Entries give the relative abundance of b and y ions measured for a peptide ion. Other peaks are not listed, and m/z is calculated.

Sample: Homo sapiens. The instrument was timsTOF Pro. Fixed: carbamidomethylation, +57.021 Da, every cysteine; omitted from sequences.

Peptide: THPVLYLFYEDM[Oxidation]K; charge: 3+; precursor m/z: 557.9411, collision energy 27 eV
336.167 [854] "b3", 356.195 [708] "b6^2+", 409.175 [805] "y3", 435.235 [797] "b4",
538.218 [1000] "y4", 548.319 [293] "b5", 701.281 [455] "y5", 711.382 [821] "b6",
824.466 [528] "b7", 848.349 [935] "y6", 961.434 [447] "y7", 971.535 [366] "b8"

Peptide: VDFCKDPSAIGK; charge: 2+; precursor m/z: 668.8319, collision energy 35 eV
522.202 [442] "b4", 572.340 [533] "y6", 687.367 [800] "y7", 765.324 [1000] "b6",
975.493 [508] "y9", 1020.445 [658] "b9", 1122.561 [358] "y10", 1133.530 [717] "b10"

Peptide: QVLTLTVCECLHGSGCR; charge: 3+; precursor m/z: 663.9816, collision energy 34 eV
392.171 [276] "y3", 479.203 [364] "y4", 536.225 [509] "y5", 538.224 [421] "y9^2+",
618.239 [465] "y10^2+", 667.774 [426] "y11^2+", 673.283 [1000] "y6", 718.297 [364] "y12^2+",
774.839 [298] "y13^2+", 825.363 [465] "y14^2+", 881.905 [324] "y15^2+", 946.398 [281] "y8",
1075.441 [44] "y9", 1235.471 [118] "y10", 1334.540 [228] "y11"

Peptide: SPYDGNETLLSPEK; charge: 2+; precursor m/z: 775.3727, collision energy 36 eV
348.155 [1000] "b3", 373.208 [647] "y3", 460.240 [889] "y4", 463.182 [503] "b4",
520.204 [327] "b5", 573.324 [549] "y5", 634.247 [471] "b6", 686.408 [654] "y6",
763.289 [431] "b7", 787.456 [627] "y7", 916.499 [392] "y8", 977.421 [497] "b9",
1030.542 [379] "y9", 1087.563 [255] "y10", 1090.505 [405] "b10", 1177.537 [621] "b11",
1202.590 [706] "y11", 1365.653 [451] "y12"

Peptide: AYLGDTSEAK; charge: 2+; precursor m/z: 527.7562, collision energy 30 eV
218.150 [641] "y2", 434.225 [271] "y4", 535.272 [271] "y5", 650.299 [630] "y6",
707.321 [521] "y7", 708.320 [1000] "b7", 820.405 [505] "y8", 983.468 [302] "y9"

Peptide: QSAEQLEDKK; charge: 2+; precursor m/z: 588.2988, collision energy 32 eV
275.208 [879] "y2", 416.178 [605] "b4", 519.277 [379] "y4", 632.361 [661] "y5",
760.420 [1000] "y6", 889.463 [339] "y7", 901.390 [460] "b8", 960.500 [492] "y8",
1047.532 [427] "y9"

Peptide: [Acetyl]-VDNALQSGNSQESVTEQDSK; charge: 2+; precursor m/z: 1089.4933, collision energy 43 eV
349.172 [914] "y3", 442.193 [307] "b4", 477.230 [496] "y4", 555.277 [756] "b5",
683.336 [685] "b6", 707.321 [693] "y6", 806.389 [362] "y7", 893.421 [378] "y8",
1022.464 [1000] "y9", 1028.464 [315] "b10", 1237.554 [716] "y11"

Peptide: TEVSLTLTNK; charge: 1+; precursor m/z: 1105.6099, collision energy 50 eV
362.203 [353] "y3", 475.287 [871] "y4", 530.282 [588] "b5", 576.335 [471] "y5",
631.330 [788] "b6", 689.419 [929] "y6", 744.414 [588] "b7", 776.451 [647] "y7",
845.461 [588] "b8", 875.520 [1000] "y8"

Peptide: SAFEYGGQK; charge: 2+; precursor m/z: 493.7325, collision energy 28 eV
306.145 [418] "b3", 332.193 [173] "y3", 389.214 [298] "y4", 552.278 [1000] "y5",
681.320 [231] "y6", 828.389 [556] "y7"

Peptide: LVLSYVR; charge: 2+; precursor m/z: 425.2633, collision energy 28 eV
326.244 [878] "b3", 437.251 [600] "y3", 524.283 [948] "y4", 637.367 [1000] "y5",
736.435 [1000] "y6"

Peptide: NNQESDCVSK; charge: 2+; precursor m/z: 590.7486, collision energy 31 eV
357.152 [695] "b3", 486.194 [448] "b4", 608.271 [419] "y5", 695.303 [1000] "y6",
824.345 [581] "y7", 952.404 [505] "y8"

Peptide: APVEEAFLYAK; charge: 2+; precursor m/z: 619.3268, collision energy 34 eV
268.166 [956] "b3", 381.213 [473] "y3", 526.251 [759] "b5", 597.288 [607] "b6",
641.366 [554] "y5", 712.403 [1000] "y6", 744.356 [509] "b7", 841.445 [688] "y7",
857.440 [821] "b8", 970.488 [616] "y8", 1020.504 [562] "b9", 1069.556 [589] "y9",
1091.541 [571] "b10"

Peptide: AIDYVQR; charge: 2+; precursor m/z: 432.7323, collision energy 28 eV
300.155 [131] "b3", 402.246 [146] "y3", 565.309 [457] "y4", 680.336 [1000] "y5",
793.420 [162] "y6"